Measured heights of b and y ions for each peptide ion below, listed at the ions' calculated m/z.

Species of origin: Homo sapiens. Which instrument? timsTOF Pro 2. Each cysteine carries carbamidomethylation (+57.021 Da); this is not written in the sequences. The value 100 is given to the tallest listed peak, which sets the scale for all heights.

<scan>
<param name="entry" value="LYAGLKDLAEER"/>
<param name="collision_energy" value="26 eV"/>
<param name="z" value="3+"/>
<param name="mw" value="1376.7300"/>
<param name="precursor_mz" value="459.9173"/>
<data>
<ion mz="430.727" ab="48" ann="y7²⁺"/>
<ion mz="487.269" ab="36" ann="y8²⁺"/>
<ion mz="504.241" ab="35" ann="y4"/>
<ion mz="515.780" ab="47" ann="y9²⁺"/>
<ion mz="551.299" ab="100" ann="y10²⁺"/>
<ion mz="617.325" ab="50" ann="y5"/>
<ion mz="632.830" ab="45" ann="y11²⁺"/>
<ion mz="732.352" ab="57" ann="y6"/>
<ion mz="761.419" ab="18" ann="b7"/>
<ion mz="860.447" ab="47" ann="y7"/>
<ion mz="973.531" ab="18" ann="y8"/>
<ion mz="1030.553" ab="21" ann="y9"/>
<ion mz="1101.590" ab="7" ann="y10"/>
</data>
</scan>

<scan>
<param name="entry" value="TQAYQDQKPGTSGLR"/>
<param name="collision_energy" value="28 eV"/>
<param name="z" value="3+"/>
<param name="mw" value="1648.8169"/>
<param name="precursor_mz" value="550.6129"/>
<data>
<ion mz="230.114" ab="11" ann="b2"/>
<ion mz="301.151" ab="17" ann="b3"/>
<ion mz="344.193" ab="18" ann="y7²⁺"/>
<ion mz="345.224" ab="12" ann="y3"/>
<ion mz="408.240" ab="20" ann="y8²⁺"/>
<ion mz="432.257" ab="12" ann="y4"/>
<ion mz="464.214" ab="8" ann="b4"/>
<ion mz="472.270" ab="10" ann="y9²⁺"/>
<ion mz="482.230" ab="4" ann="b8²⁺"/>
<ion mz="529.783" ab="28" ann="y10²⁺"/>
<ion mz="533.304" ab="9" ann="y5"/>
<ion mz="590.326" ab="10" ann="y6"/>
<ion mz="592.273" ab="14" ann="b5"/>
<ion mz="593.812" ab="29" ann="y11²⁺"/>
<ion mz="675.344" ab="53" ann="y12²⁺"/>
<ion mz="687.378" ab="84" ann="y7"/>
<ion mz="707.299" ab="11" ann="b6"/>
<ion mz="710.863" ab="100" ann="y13²⁺"/>
<ion mz="774.892" ab="15" ann="y14²⁺"/>
<ion mz="815.473" ab="8" ann="y8"/>
<ion mz="835.358" ab="12" ann="b7"/>
<ion mz="943.532" ab="11" ann="y9"/>
<ion mz="963.453" ab="5" ann="b8"/>
<ion mz="1058.559" ab="17" ann="y10"/>
<ion mz="1186.617" ab="11" ann="y11"/>
<ion mz="1349.681" ab="8" ann="y12"/>
</data>
</scan>

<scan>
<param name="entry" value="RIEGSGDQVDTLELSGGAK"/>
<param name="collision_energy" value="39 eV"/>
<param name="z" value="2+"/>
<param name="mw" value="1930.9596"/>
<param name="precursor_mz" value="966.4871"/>
<data>
<ion mz="332.193" ab="42" ann="y4"/>
<ion mz="419.225" ab="100" ann="y5"/>
<ion mz="661.352" ab="35" ann="y7"/>
<ion mz="715.337" ab="48" ann="b7"/>
<ion mz="843.396" ab="72" ann="b8"/>
<ion mz="942.464" ab="55" ann="b9"/>
</data>
</scan>

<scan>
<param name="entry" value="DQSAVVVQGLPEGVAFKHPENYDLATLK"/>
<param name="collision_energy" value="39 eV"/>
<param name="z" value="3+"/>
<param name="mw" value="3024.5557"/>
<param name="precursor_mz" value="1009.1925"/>
<data>
<ion mz="244.093" ab="69" ann="b2"/>
<ion mz="501.230" ab="40" ann="b5"/>
<ion mz="600.299" ab="100" ann="b6"/>
<ion mz="699.367" ab="35" ann="b7"/>
<ion mz="827.426" ab="68" ann="b8"/>
<ion mz="997.531" ab="16" ann="b10"/>
<ion mz="1015.023" ab="16" ann="y18²⁺"/>
<ion mz="1071.565" ab="42" ann="y19²⁺"/>
<ion mz="1100.076" ab="69" ann="y20²⁺"/>
<ion mz="1164.105" ab="60" ann="y21²⁺"/>
<ion mz="1213.639" ab="94" ann="y22²⁺"/>
<ion mz="1263.174" ab="65" ann="y23²⁺"/>
</data>
</scan>

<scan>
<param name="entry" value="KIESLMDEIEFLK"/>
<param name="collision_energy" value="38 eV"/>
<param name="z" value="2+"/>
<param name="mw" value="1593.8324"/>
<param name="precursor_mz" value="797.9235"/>
<data>
<ion mz="242.186" ab="43" ann="b2"/>
<ion mz="260.197" ab="66" ann="y2"/>
<ion mz="371.229" ab="100" ann="b3"/>
<ion mz="407.265" ab="67" ann="y3"/>
<ion mz="458.261" ab="40" ann="b4"/>
<ion mz="536.308" ab="27" ann="y4"/>
<ion mz="571.345" ab="55" ann="b5"/>
<ion mz="649.392" ab="54" ann="y5"/>
<ion mz="702.385" ab="53" ann="b6"/>
<ion mz="778.435" ab="90" ann="y6"/>
<ion mz="817.412" ab="31" ann="b7"/>
<ion mz="893.461" ab="54" ann="y7"/>
<ion mz="946.455" ab="75" ann="b8"/>
<ion mz="1024.502" ab="61" ann="y8"/>
<ion mz="1059.539" ab="85" ann="b9"/>
<ion mz="1137.586" ab="39" ann="y9"/>
<ion mz="1188.582" ab="44" ann="b10"/>
<ion mz="1224.618" ab="72" ann="y10"/>
<ion mz="1335.650" ab="27" ann="b11"/>
<ion mz="1353.661" ab="30" ann="y11"/>
<ion mz="1448.734" ab="35" ann="b12"/>
<ion mz="1466.745" ab="12" ann="y12"/>
</data>
</scan>